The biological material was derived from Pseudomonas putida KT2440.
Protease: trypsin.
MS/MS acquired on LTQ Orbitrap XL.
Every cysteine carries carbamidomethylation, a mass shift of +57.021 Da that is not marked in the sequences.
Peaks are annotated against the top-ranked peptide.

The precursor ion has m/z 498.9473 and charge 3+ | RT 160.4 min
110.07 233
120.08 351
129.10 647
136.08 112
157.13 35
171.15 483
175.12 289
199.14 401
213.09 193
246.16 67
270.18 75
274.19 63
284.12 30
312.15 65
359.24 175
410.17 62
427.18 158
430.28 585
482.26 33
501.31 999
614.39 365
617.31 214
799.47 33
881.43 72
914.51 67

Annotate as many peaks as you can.
175.12,y1+
246.16,y2+
359.24,y3+
430.28,y4+
501.31,y5+
614.39,y6+
799.47,y8+
914.51,y9+
199.14,b2+
270.18,b3+
482.26,b5+
881.43,b9+
171.15,a2+
213.09,internal PD
284.12,internal APD
312.15,internal PDV
427.18,internal PDVD

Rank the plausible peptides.
VVAPDVDGQLAALAR
Probability: 0.99

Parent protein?
Siroheme synthase (cysG, Q88FT3), residues 40 to 54.